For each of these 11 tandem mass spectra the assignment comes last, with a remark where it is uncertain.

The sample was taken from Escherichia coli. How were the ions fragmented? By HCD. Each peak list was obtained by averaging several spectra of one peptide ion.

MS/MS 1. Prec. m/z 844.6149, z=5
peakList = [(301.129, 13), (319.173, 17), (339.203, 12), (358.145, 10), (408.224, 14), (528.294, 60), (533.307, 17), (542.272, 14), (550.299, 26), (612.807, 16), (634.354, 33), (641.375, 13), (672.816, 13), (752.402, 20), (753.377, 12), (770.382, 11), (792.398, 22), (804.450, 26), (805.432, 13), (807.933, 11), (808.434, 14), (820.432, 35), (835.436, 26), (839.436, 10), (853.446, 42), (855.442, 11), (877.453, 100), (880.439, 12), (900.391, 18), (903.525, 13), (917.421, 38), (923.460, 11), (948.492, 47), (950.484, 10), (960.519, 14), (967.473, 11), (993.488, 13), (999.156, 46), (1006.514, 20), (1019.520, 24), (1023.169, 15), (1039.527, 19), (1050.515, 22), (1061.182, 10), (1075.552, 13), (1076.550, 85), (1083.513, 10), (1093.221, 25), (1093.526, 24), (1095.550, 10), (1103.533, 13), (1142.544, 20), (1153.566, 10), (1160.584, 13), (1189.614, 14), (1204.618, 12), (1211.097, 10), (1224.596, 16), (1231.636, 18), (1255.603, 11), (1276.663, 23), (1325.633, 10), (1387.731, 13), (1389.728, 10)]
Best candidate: KYM[+15.9949]LSLTWNAPMEAFTEKDQFFHGVGVDGVYLPFHK [0.90]
Protein: NADPH:quinone oxidoreductase MdaB (mdaB, P0AEY5) | Protein's organism: Escherichia coli
Ion assignments: 358.145: internal PME | 528.294: y4 | 612.807: b10^2 | 641.375: y5 | 752.402: b6 | 804.450: y6 | 835.436: b7-H2O | 853.446: b7 | 903.525: y7 | 960.519: y8 | 999.156: y26^3 | 1039.527: b8 | 1075.552: y9 | 1095.550: y19^2 | 1153.566: b9 | 1224.596: b10 | 1231.636: y11 | 1387.731: y13

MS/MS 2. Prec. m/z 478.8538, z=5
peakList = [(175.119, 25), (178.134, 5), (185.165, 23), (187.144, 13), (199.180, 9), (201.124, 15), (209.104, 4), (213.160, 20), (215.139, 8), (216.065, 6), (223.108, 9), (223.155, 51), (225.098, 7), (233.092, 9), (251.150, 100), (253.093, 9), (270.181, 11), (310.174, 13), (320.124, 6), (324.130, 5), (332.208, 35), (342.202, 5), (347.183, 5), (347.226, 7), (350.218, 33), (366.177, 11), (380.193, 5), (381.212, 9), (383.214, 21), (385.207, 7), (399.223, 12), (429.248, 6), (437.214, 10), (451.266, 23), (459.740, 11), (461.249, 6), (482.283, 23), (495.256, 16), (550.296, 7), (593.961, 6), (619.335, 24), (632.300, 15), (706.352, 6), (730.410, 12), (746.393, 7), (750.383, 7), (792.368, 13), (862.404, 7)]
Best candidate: LGVEVIAVDRYADAPAMHVAHR [0.90]
Protein: Formate-dependent phosphoribosylglycinamide formyltransferase (purT, P33221) | Protein's organism: Escherichia coli
Ion assignments: 175.119: y1 | 270.181: b3 | 310.174: y5^2 | 342.202: internal EVI | 381.212: b4-H2O | 383.214: y3 | 385.207: internal GVEV | 399.223: b4 | 459.740: y8^2 | 482.283: y4 | 495.256: y9^2 | 593.961: y16^3 | 750.383: y6

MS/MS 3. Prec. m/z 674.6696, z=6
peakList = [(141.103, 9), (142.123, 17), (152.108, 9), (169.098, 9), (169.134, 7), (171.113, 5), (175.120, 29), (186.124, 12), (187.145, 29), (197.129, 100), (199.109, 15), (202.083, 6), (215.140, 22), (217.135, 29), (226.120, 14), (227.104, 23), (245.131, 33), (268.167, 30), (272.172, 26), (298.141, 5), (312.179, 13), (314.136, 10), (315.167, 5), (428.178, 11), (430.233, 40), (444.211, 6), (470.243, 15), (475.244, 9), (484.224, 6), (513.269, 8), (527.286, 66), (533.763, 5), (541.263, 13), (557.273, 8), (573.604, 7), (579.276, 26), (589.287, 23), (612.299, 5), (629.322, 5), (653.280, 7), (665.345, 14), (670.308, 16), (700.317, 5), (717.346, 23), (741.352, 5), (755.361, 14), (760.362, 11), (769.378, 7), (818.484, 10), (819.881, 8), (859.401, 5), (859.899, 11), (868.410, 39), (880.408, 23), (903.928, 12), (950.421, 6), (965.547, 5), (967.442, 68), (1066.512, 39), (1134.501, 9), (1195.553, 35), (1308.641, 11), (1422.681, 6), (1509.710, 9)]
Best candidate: KIETHLEDMVAQ[+0.9840]AN[+0.9840]AQLKLTAPESNLEVSYQNYHR [0.50]; else KIETHLEDMVAQAN[+0.9840]AQ[+0.9840]LKLTAPESNLEVSYQNYHR [0.50]
Protein: Protein YdgA (ydgA, P77804) | Protein's organism: Escherichia coli
Ion assignments (first sequence): 175.120: y1 | 298.141: internal APE | 312.179: y2 | 314.136: internal PES | 315.167: internal SNL | 428.178: internal PESN | 444.211: internal ESNL | 475.244: y3 | 484.224: y7^2 | 533.763: y8^2 | 541.263: internal PESNL | 579.276: y14^3 | 589.287: y4 | 670.308: internal PESNLE | 700.317: y5-NH3 | 717.346: y5 | 755.361: y12^2 | 819.881: y13^2 | 859.899: y14-NH3^2 | 868.410: y14^2 | 880.408: y6 | 903.928: y15^2 | 950.421: y7-NH3 | 967.442: y7 | 1066.512: y8 | 1195.553: y9 | 1308.641: y10 | 1422.681: y11 | 1509.710: y12

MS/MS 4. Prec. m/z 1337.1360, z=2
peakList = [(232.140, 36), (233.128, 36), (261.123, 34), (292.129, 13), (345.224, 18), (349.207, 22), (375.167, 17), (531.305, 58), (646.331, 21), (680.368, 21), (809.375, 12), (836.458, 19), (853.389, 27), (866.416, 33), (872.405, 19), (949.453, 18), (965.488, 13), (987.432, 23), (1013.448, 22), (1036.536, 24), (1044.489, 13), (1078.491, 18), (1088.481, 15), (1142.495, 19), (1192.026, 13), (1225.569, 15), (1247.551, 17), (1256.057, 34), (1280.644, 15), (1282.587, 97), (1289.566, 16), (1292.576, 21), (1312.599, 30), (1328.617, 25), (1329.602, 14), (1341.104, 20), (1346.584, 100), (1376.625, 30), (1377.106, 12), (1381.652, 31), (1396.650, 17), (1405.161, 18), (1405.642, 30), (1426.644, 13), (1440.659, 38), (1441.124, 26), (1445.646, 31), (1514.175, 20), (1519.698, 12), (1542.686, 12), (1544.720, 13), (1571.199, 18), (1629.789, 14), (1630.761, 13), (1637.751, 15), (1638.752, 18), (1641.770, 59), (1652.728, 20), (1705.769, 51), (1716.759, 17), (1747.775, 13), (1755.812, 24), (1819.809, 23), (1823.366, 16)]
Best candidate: KNSQTGNWQAYDMIAEGVSMITTK [0.90]
Protein: Intermembrane phospholipid transport system binding protein MlaC (mlaC, P0ADV7) | Protein's organism: Escherichia coli
Ion assignments: 349.207: y3 | 680.368: y6 | 836.458: y8 | 965.488: y9 | 1036.536: y10 | 1044.489: b9 | 1280.644: y12 | 1328.617: precursor-NH3^2 | 1629.789: y15 | 1637.751: b14 | 1638.752: b14 iso1 | 1819.809: b16-H2O

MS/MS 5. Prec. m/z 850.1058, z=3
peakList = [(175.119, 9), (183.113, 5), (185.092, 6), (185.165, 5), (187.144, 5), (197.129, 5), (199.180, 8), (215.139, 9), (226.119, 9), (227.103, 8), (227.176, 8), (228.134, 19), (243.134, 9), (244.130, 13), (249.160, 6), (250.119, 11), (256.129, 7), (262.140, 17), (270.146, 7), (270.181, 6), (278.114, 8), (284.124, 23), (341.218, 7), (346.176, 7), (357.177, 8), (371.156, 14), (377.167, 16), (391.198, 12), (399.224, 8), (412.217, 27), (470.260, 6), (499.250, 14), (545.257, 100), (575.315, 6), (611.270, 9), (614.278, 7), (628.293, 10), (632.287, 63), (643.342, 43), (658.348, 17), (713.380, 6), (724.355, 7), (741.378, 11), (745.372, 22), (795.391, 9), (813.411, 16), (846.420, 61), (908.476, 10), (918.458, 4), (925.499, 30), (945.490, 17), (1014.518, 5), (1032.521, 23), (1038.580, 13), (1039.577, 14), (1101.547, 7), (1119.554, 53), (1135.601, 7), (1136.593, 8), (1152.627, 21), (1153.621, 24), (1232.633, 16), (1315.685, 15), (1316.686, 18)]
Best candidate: LGVENDIALLN[+0.9840]YLSSVTLSPADKD [0.98]
Protein: Transcriptional regulatory protein RcsB (rcsB, P0DMC7) | Protein's organism: Escherichia coli
Ion assignments: 185.092: internal SP | 187.144: internal TL-CO | 197.129: internal TL-H2O | 199.180: internal LL-CO | 215.139: internal TL | 227.176: internal LL | 244.130: y2-H2O | 256.129: internal SPA | 262.140: y2 | 270.181: b3 | 284.124: internal PAD | 371.156: internal SPAD | 377.167: y3 | 399.224: b4 | 412.217: internal PADK | 545.257: y5 | 611.270: b6-NH3 | 614.278: y6-H2O | 628.293: b6 | 632.287: y6 | 713.380: a7 | 724.355: b7-NH3 | 741.378: b7 | 745.372: y7 | 795.391: b8-NH3 | 846.420: y8 | 908.476: b9-NH3 | 925.499: b9 | 945.490: y9 | 1014.518: y10-H2O | 1032.521: y10 | 1038.580: b10 | 1039.577: b10 iso1 | 1101.547: y11-H2O | 1119.554: y11 | 1135.601: b11-H2O | 1136.593: b11-NH3 | 1232.633: y12

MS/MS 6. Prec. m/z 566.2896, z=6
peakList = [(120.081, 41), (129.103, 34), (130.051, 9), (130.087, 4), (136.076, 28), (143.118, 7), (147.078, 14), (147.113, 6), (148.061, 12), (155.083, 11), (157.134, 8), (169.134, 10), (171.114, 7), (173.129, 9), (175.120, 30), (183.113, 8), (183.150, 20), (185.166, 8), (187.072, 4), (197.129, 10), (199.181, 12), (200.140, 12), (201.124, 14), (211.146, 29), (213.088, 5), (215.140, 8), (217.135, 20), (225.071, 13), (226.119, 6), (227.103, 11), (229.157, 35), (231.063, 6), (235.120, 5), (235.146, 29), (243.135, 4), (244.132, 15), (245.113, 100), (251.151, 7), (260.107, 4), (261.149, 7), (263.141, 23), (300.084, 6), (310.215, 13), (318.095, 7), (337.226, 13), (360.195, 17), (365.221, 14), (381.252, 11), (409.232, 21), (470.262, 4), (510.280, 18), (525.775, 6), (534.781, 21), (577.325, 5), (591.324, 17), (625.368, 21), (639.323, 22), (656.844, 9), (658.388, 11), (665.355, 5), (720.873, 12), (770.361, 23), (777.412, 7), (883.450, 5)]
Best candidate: KSLIAGHMTEIMQLLNLDLADDSLMETPHR [0.90]
Protein: GTP cyclohydrolase 1 (folE, P0A6T5) | Protein's organism: Escherichia coli
Ion assignments: 175.120: y1 | 300.084: internal DDS-H2O | 318.095: internal DDS | 409.232: y3 | 470.262: b9^2 | 510.280: y4 | 525.775: b10-H2O^2 | 534.781: b10^2 | 591.324: b11^2 | 639.323: y5 | 656.844: b12^2 | 720.873: b13^2 | 770.361: y6 | 777.412: b14^2 | 883.450: y7

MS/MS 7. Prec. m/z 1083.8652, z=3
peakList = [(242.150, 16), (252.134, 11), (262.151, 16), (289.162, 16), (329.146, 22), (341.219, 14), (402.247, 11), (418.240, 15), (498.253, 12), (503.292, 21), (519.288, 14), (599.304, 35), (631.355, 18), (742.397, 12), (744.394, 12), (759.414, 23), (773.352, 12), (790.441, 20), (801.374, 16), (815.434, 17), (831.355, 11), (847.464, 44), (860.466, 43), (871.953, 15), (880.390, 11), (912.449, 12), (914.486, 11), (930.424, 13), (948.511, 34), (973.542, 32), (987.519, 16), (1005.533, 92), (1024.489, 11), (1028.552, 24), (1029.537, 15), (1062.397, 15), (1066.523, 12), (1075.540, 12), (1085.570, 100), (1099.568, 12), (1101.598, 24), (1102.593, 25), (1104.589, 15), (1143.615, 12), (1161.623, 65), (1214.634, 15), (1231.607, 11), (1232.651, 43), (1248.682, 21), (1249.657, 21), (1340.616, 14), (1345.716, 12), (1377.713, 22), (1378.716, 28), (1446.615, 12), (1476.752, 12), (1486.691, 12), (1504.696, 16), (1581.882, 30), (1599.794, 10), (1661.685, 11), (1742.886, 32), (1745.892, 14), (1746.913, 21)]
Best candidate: LGGNGDVWLNAN[+0.9840]EYPTAVEFQLTQQTLNR [0.40]; else LGGNGDVWLN[+0.9840]ANEYPTAVEFQLTQQTLNR [0.30]; else LGGN[+0.9840]GDVWLNANEYPTAVEFQLTQQTLNR [0.20]
Protein: Histidinol-phosphate aminotransferase (hisC, P06986) | Protein's organism: Escherichia coli
Ion assignments (first sequence): 289.162: y2 | 402.247: y3 | 498.253: internal PTAVE | 503.292: y4 | 631.355: y5 | 742.397: y6-NH3 | 759.414: y6 | 860.466: y7 | 912.449: b9 | 973.542: y8 | 1101.598: y9 | 1102.593: y9 iso1 | 1248.682: y10 | 1377.713: y11 | 1378.716: y11 iso1 | 1476.752: y12 | 1486.691: b14-H2O | 1504.696: b14 | 1745.892: y15 | 1746.913: y15 iso1

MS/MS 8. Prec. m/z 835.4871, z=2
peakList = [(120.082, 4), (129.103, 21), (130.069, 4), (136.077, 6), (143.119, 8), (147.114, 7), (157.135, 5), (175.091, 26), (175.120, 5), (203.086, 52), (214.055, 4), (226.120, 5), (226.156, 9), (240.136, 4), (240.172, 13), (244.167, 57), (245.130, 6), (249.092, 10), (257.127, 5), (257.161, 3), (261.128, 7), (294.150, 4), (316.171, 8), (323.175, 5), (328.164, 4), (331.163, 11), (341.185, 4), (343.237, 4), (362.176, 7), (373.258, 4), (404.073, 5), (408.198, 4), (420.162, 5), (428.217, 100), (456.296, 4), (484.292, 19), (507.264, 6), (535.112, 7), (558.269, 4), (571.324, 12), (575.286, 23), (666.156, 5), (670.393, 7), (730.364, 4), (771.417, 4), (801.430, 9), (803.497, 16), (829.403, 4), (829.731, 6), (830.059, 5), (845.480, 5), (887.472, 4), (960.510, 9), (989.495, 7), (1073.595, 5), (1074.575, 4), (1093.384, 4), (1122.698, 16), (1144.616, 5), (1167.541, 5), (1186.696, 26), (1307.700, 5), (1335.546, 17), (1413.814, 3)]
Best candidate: KQGAVPATIAIIGGVM[+15.9949]K [0.90]
Protein: Pseudouridine-5'-phosphate glycosidase (psuG, P33025) | Protein's organism: Escherichia coli
Ion assignments: 129.103: y1-H2O | 147.114: y1 | 240.136: b2-NH3 | 257.161: b2 | 294.150: y2 | 456.296: a5 | 484.292: b5 | 507.264: y5 | 670.393: y14-NH3^2 | 803.497: precursor-CH4SO^2 | 1122.698: y12-CH4SO | 1186.696: y12 | 1413.814: y15

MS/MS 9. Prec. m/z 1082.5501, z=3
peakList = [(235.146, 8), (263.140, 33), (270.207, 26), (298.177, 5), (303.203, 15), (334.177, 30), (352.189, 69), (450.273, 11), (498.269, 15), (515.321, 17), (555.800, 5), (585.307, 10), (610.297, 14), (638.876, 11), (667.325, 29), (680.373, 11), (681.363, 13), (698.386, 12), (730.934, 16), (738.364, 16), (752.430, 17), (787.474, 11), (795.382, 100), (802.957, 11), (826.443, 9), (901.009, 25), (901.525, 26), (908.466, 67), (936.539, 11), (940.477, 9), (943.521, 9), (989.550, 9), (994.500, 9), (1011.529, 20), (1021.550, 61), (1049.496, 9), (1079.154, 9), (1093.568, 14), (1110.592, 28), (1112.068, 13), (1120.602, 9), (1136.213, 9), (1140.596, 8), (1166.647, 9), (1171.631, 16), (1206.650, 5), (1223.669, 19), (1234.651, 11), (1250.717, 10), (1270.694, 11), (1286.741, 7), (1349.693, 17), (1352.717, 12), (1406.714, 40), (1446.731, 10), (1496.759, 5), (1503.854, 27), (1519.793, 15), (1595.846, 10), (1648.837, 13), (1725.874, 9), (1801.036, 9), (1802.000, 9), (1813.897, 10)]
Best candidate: LGNNVSIGAN[+0.9840]AVIESGVELGDN[+0.9840]VIIGAGC[+57.0215]FVGK [0.45]; else LGN[+0.9840]NVSIGAN[+0.9840]AVIESGVELGDNVIIGAGC[+57.0215]FVGK [0.20]; else LGNN[+0.9840]VSIGAN[+0.9840]AVIESGVELGDNVIIGAGC[+57.0215]FVGK [0.20]
Protein: UDP-3-O-(3-hydroxymyristoyl)glucosamine N-acyltransferase (lpxD, P21645) | Protein's organism: Escherichia coli
Ion assignments (first sequence): 303.203: y3 | 450.273: y4 | 498.269: b5 | 585.307: b6 | 610.297: y5 | 667.325: y6 | 680.373: b7-H2O | 681.363: b7-NH3 | 698.386: b7 | 738.364: y7 | 795.382: y8 | 826.443: b9 | 908.466: y9 | 994.500: b11-H2O | 1021.550: y10 | 1093.568: b12-H2O | 1206.650: b13-H2O | 1725.874: b18

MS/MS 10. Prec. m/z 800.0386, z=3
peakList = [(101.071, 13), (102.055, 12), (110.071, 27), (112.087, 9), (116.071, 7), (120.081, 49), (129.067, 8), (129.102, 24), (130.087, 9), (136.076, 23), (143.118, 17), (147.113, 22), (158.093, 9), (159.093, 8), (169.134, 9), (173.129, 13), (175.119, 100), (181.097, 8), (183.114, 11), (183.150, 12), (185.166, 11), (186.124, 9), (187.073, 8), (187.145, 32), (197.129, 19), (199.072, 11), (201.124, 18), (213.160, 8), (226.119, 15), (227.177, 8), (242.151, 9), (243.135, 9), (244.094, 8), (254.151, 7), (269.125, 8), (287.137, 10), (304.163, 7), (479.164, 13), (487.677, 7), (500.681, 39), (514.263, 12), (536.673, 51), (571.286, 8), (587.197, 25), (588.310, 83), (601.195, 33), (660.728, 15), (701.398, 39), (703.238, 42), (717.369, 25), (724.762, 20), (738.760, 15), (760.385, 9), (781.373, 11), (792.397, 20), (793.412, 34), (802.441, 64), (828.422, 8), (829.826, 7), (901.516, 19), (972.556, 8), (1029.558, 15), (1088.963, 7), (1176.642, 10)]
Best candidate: LCEGSC[+57.0215]TLNDEFGAVTIGNIER [0.90]
Protein: Glutamate synthase [NADPH] small chain (gltD, P09832) | Protein's organism: Escherichia coli
Ion assignments: 102.055: E immonium | 112.087: R-NH3 immonium | 120.081: F immonium | 158.093: y1-NH3 | 175.119: y1 | 287.137: y2-NH3 | 304.163: y2 | 514.263: y4-NH3 | 571.286: y5-NH3 | 588.310: y5 | 701.398: y6 | 802.441: y7 | 901.516: y8 | 972.556: y9 | 1029.558: y10 | 1176.642: y11

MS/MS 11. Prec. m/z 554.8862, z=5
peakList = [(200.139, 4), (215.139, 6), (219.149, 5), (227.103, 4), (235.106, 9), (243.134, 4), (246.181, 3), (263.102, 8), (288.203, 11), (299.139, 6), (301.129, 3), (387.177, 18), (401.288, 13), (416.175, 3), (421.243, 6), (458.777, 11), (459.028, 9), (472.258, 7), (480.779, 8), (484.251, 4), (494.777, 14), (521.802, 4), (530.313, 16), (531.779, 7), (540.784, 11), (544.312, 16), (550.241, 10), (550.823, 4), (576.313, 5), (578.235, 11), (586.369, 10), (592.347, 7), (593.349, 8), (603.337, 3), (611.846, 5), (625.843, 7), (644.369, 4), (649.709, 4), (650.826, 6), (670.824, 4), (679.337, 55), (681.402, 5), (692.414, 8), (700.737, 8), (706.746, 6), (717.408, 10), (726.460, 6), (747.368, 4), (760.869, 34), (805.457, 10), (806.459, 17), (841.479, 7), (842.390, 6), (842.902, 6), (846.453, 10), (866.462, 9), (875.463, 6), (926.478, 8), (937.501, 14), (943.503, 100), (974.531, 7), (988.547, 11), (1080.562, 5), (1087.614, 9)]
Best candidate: LKKENIDFVYYGGYHPEMGQILR [0.99]
Protein: Leu/Ile/Val-binding protein (livJ, P0AD96) | Protein's organism: Escherichia coli
Ion assignments: 227.103: internal PE | 235.106: internal DF-CO | 263.102: internal DF | 288.203: y2 | 301.129: internal YH | 401.288: y3 | 421.243: b7^2 | 472.258: y8^2 | 494.777: b8^2 | 531.779: y9-H2O^2 | 540.784: y9^2 | 544.312: b9^2 | 586.369: y5 | 625.843: b10^2 | 650.826: y11^2 | 670.824: y12-NH3^2 | 679.337: y12^2 | 717.408: y6 | 760.869: y13^2 | 841.479: b7 | 846.453: y7 | 926.478: y8-NH3 | 943.503: y8 | 988.547: b8 | 1080.562: y9 | 1087.614: b9